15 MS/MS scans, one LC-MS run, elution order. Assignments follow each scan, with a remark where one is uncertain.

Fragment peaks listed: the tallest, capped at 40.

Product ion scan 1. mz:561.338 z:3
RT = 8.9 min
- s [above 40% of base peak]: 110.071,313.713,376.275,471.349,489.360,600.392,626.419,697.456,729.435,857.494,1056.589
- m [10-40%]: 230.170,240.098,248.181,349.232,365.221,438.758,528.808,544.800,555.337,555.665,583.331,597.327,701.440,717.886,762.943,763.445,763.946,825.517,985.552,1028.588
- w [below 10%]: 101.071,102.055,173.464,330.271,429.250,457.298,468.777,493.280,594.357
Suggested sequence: K[TMT6plex]LEEQQAHLK[TMT6plex]
Conf.: highly likely
Peaks accounted for: 101.071 = Q immonium | 102.055 = E immonium | 110.071 = H immonium | 230.170 = cleaved tag | 313.713 = y3^2 | 330.271 = a1 | 349.232 = y4^2 | 365.221 = b4^2 | 376.275 = y1 | 429.250 = b5^2 | 468.777 = y6-NH3^2 | 471.349 = b2 | 489.360 = y2 | 493.280 = b6^2 | 555.337 = p-H2O^3 | 555.665 = p-NH3^3 | 597.327 = b8^2 | 600.392 = b3 | 626.419 = y3 | 697.456 = y4 | 701.440 = a4 | 729.435 = b4 | 825.517 = y5 | 857.494 = b5 | 985.552 = b6 | 1028.588 = a7 | 1056.589 = b7

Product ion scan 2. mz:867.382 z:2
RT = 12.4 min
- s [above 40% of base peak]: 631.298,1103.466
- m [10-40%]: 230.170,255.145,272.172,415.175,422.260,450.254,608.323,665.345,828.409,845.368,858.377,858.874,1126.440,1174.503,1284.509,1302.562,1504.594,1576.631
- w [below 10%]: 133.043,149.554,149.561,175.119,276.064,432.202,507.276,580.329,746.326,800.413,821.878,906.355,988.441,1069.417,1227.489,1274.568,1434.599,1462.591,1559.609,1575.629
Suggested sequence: no peptide assigned

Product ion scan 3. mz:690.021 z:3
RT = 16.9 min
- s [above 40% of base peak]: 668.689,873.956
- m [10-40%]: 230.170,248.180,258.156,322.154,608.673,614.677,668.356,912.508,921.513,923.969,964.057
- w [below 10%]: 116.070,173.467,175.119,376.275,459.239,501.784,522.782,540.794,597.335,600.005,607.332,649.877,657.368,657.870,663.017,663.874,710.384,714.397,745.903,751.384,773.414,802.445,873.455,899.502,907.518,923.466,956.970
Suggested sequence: [TMT6plex]-NN[Deamidated]GEK[TMT6plex]PNITGFDM[Oxidation]R
Conf.: highly likely
Competing matches: [TMT6plex]-N[Deamidated]NGEK[TMT6plex]PNITGFDM[Oxidation]R, less likely
The peaks do not settle the modification site.
Peaks accounted for (first sequence): 175.119 = y1 | 230.170 = cleaved tag | 258.156 = y2-CH4SO | 322.154 = y2 | 459.239 = b2 | 501.784 = b5^2 | 607.332 = b7^2 | 663.874 = b8^2 | 668.689 = p-CH4SO^3 | 714.397 = b9^2 | 873.956 = b12^2

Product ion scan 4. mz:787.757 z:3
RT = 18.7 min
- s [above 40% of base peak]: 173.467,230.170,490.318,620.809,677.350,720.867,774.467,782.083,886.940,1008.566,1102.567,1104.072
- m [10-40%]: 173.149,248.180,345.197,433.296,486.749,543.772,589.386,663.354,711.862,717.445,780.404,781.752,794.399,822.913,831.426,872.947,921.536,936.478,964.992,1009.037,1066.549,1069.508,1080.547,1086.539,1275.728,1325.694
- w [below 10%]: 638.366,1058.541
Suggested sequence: no reliable match

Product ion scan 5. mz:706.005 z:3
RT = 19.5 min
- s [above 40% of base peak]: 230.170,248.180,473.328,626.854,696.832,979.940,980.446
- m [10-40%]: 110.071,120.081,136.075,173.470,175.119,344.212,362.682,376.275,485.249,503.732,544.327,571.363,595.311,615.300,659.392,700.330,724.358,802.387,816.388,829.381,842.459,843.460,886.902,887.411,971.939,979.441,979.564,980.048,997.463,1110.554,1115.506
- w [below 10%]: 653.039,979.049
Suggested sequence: not identified

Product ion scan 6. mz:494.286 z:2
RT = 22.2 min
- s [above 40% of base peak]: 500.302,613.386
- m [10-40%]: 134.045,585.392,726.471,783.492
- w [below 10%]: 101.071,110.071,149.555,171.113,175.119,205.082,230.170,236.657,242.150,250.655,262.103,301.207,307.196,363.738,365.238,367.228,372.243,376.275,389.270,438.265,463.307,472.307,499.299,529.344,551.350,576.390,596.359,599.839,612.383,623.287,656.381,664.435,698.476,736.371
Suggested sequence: [TMT6plex]-AAQLLGAD
Conf.: almost certain
Peaks accounted for: 101.071 = Q immonium | 134.045 = y1 | 171.113 = internal-LG | 205.082 = y2 | 230.170 = cleaved tag | 242.150 = internal-QL | 262.103 = y3 | 301.207 = b1 | 372.243 = b2 | 472.307 = a3 | 500.302 = b3 | 585.392 = a4 | 596.359 = b4-NH3 | 613.386 = b4 | 698.476 = a5 | 726.471 = b5 | 783.492 = b6

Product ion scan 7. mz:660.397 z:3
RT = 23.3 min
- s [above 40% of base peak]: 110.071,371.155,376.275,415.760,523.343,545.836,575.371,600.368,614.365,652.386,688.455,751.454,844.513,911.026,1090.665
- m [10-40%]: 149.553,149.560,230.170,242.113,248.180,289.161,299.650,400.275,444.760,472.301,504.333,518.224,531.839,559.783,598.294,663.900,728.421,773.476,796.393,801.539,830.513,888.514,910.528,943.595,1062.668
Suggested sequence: [TMT6plex]-K[TMT6plex]AGDLFHVEFK[TMT6plex] as its M+1 isotope
Conf.: almost certain
Peaks accounted for: 110.071 = H immonium | 230.170 = cleaved tag | 376.275 = y1 | 415.760 = b4^2 | 444.760 = y5^2 | 472.301 = b5^2 | 523.343 = y2 | 545.836 = b6^2 | 614.365 = b7^2 | 652.386 = y3 | 663.900 = b8^2 | 728.421 = b9^2 | 751.454 = y4 | 830.513 = b4 | 888.514 = y5 | 943.595 = b5 | 1062.668 = a6 | 1090.665 = b6

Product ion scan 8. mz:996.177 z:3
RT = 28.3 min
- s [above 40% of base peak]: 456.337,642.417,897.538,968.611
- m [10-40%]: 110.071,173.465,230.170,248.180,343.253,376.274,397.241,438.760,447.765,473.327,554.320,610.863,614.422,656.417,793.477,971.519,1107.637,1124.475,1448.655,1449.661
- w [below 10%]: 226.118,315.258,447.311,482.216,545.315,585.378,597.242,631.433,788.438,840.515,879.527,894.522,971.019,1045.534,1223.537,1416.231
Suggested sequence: [TMT6plex]-LIEAHTVNLPGYPQVNALNDDFC[Carbamidomethyl]R as its M+1 isotope
Conf.: almost certain
Peaks accounted for: 110.071 = H immonium | 226.118 = internal-PQ | 230.170 = cleaved tag | 315.258 = a1 | 343.253 = b1 | 397.241 = b5^2 | 438.760 = b6-H2O^2 | 447.765 = b6^2 | 456.337 = b2 | 482.216 = y3 | 545.315 = b8-H2O^2 | 554.320 = b8^2 | 585.378 = b3 | 597.242 = y4 | 610.863 = b9^2 | 656.417 = b4 | 793.477 = b5 | 894.522 = b6 | 1107.637 = b8 | 1124.475 = y9 | 1223.537 = y10 | 1448.655 = y12 | 1449.661 = y12+i

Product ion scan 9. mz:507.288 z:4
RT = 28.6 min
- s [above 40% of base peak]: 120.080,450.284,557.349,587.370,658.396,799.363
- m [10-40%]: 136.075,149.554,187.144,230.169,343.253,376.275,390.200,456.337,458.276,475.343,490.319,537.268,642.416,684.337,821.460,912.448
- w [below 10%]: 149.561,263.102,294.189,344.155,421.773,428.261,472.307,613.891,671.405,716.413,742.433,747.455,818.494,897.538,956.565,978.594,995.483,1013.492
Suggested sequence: [TMT6plex]-C[Carbamidomethyl]FFDITIGGK[TMT6plex]PVGR as its M+1 isotope
Conf.: almost certain
Peaks accounted for: 120.080 = F immonium | 230.169 = cleaved tag | 263.102 = internal-FD | 390.200 = b1 | 421.773 = y6^2 | 428.261 = y4 | 450.284 = y7^2 | 472.307 = internal-GGK[TMT6plex] | 537.268 = b2 | 557.349 = y9^2 | 613.891 = y10^2 | 671.405 = y11^2 | 684.337 = b3 | 799.363 = b4 | 912.448 = b5 | 995.483 = b6-H2O | 1013.492 = b6

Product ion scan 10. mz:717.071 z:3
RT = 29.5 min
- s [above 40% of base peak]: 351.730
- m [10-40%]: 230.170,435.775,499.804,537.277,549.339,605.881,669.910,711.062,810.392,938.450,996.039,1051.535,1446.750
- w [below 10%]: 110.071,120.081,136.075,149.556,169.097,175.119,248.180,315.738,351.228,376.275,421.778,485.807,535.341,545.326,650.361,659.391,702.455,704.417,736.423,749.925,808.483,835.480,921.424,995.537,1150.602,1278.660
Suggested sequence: [TMT6plex]-K[TMT6plex]DPAQVLQC[Carbamidomethyl]IGAFSR as its M+1 isotope
Conf.: almost certain
Peaks accounted for: 120.081 = F immonium | 169.097 = internal-PA | 175.119 = y1 | 230.170 = cleaved tag | 351.730 = b2^2 | 435.775 = b4^2 | 499.804 = b5^2 | 537.277 = y5 | 549.339 = b6^2 | 605.881 = b7^2 | 650.361 = y6 | 669.910 = b8^2 | 702.455 = b2 | 711.062 = p-NH3^3 | 749.925 = b9^2 | 810.392 = y7 | 921.424 = y8-NH3 | 938.450 = y8 | 1051.535 = y9 | 1150.602 = y10 | 1278.660 = y11 | 1446.750 = y13

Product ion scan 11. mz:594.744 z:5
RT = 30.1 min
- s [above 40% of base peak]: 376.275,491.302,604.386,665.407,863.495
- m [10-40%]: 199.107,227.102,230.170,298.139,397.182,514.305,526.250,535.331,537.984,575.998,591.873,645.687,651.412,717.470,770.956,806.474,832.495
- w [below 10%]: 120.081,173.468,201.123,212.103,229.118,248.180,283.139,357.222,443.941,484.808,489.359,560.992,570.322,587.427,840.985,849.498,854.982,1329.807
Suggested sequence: [TMT6plex]-K[TMT6plex]PFHTLFPNANPEALDLLDK[TMT6plex] as its M+2 isotope
Conf.: almost certain
Peaks accounted for: 120.081 = F immonium | 199.107 = internal-PE-CO | 201.123 = internal-LD-CO | 212.103 = internal-PN | 227.102 = internal-PE | 229.118 = internal-LD | 230.170 = cleaved tag | 283.139 = internal-PNA | 298.139 = internal-PEA | 357.222 = b5^3 | 376.275 = y1 | 397.182 = internal-PNAN | 443.941 = b7^3 | 484.808 = b4^2 | 491.302 = y2 | 514.305 = b9^3 | 526.250 = internal-PEALD | 535.331 = b5^2 | 537.984 = b10^3 | 575.998 = b11^3 | 587.427 = b1 | 591.873 = b6^2 | 604.386 = y3 | 665.407 = b7^2 | 717.470 = y4 | 770.956 = b9^2 | 806.474 = b10^2 | 832.495 = y5 | 854.982 = b11-NH3^2 | 863.495 = b11^2 | 1329.807 = b7

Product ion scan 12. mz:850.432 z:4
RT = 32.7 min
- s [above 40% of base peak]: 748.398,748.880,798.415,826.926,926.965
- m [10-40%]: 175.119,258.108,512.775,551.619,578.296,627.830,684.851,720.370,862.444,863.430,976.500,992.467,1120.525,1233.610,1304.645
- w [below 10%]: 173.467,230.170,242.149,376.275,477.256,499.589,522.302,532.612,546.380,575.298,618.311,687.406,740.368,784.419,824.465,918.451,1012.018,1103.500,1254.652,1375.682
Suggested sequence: [TMT6plex]-C[Carbamidomethyl]VVVHEAMVNAGVGAEVAAAIQEDPETFVR as its M+1 isotope
Conf.: almost certain
Peaks accounted for: 175.119 = y1 | 230.170 = cleaved tag | 242.149 = internal-IQ | 258.108 = internal-QE | 477.256 = b6^2 | 512.775 = b7^2 | 522.302 = y4 | 578.296 = b8^2 | 627.830 = b9^2 | 684.851 = b10^2 | 687.406 = b4 | 720.370 = b11^2 | 740.368 = b12-NH3^2 | 748.398 = y6 | 748.880 = b12^2 | 798.415 = b13^2 | 824.465 = b5 | 826.926 = b14^2 | 862.444 = b15^2 | 863.430 = y7 | 918.451 = b16-NH3^2 | 926.965 = b16^2 | 976.500 = b17^2 | 992.467 = y8 | 1012.018 = b18^2 | 1103.500 = y9-NH3 | 1120.525 = y9 | 1233.610 = y10 | 1254.652 = b9 | 1304.645 = y11 | 1375.682 = y12

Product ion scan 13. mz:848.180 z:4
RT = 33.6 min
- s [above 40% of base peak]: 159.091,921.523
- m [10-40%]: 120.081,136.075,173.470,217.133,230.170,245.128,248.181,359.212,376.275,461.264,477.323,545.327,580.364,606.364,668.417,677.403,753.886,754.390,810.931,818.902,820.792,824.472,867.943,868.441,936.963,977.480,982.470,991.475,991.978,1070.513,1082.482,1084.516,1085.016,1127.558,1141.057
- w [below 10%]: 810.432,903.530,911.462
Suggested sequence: [TMT6plex]-EPLVYAIGHC[Carbamidomethyl]HIDSC[Carbamidomethyl]WLWPFAETK[TMT6plex] as its M+2 isotope
Conf.: almost certain
Peaks accounted for: 120.081 = F immonium | 136.075 = Y immonium | 159.091 = W immonium | 217.133 = internal-PF-CO | 230.170 = cleaved tag | 245.128 = internal-PF | 359.212 = b1 | 376.275 = y1 | 461.264 = y6^2 | 477.323 = y2 | 606.364 = y3 | 668.417 = b4 | 677.403 = y4 | 753.886 = b11^2 | 754.390 = b11^2+i | 810.432 = b12^2 | 810.931 = b12^2+i | 818.902 = y11-NH3^2 | 824.472 = y5 | 867.943 = b13^2 | 868.441 = b13^2+i | 911.462 = b14^2 | 921.523 = y6 | 982.470 = b15-H2O^2 | 991.475 = b15^2 | 991.978 = b15^2+i | 1084.516 = b16^2 | 1085.016 = b16^2+i | 1141.057 = b17^2

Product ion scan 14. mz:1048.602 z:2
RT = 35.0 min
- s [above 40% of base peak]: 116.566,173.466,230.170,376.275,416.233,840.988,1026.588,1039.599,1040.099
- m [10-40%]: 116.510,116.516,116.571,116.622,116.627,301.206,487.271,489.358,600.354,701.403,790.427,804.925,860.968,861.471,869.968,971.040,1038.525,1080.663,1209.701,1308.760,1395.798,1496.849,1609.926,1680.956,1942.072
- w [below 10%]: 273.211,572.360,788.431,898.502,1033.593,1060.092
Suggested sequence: [TMT6plex]-ADALTSVEQITNLLK[TMT6plex] with a sodium ion in place of a proton (+21.982 Da); the site is not settled
Conf.: highly likely
Peaks accounted for: 230.170 = cleaved tag | 273.211 = a1 | 301.206 = b1 | 376.275 = y1 | 416.233 = b2 | 487.271 = b3 | 489.358 = y2 | 572.360 = a4 | 600.354 = b4 | 701.403 = b5 | 788.431 = b6 | 840.988 = y13^2 | 898.502 = y14^2 | 1038.525 = b8 | 1039.599 = p-H2O^2 | 1040.099 = p-H2O^2+i | 1209.701 = y8 | 1308.760 = y9 | 1395.798 = y10 | 1496.849 = y11 | 1609.926 = y12 | 1680.956 = y13

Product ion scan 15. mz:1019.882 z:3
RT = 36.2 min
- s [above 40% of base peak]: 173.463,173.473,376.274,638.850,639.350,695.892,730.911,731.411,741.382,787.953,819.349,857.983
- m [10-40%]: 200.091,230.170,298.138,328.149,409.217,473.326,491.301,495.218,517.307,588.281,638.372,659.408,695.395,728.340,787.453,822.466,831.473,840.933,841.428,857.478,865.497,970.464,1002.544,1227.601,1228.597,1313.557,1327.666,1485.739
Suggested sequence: [TMT6plex]-K[TMT6plex]LW[Dioxidation]DQDIAISAVGSIEGLFDYAR
Conf.: about even
Peaks accounted for: 230.170 = cleaved tag | 409.217 = y3 | 517.307 = b4^2 | 638.850 = b6^2 | 639.350 = b6^2+i | 695.395 = b7^2 | 695.892 = b7^2+i | 730.911 = b8^2 | 731.411 = b8^2+i | 787.453 = b9^2 | 787.953 = b9^2+i | 841.428 = y7 | 857.478 = b11-H2O^2 | 857.983 = b11-NH3^2 | 970.464 = y8 | 1227.601 = y11 | 1228.597 = y11+i

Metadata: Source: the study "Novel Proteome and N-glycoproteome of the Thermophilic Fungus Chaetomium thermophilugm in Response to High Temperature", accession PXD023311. The origin of the sample is Thermochaetoides thermophila. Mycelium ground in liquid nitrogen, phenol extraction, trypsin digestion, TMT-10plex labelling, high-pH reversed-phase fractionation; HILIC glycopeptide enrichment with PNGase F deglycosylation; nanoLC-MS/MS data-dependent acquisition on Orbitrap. Recorded for this sample: strain: CGMCC 3.17990; material: mycelium; medium: CCM medium; time: 3 days growth; temperature: 30, 50 and 55 °C mixed in one TMT set; fraction: 15. For digestion, trypsin was used. MS2 spectra: HCD, acquired on Q Exactive Plus.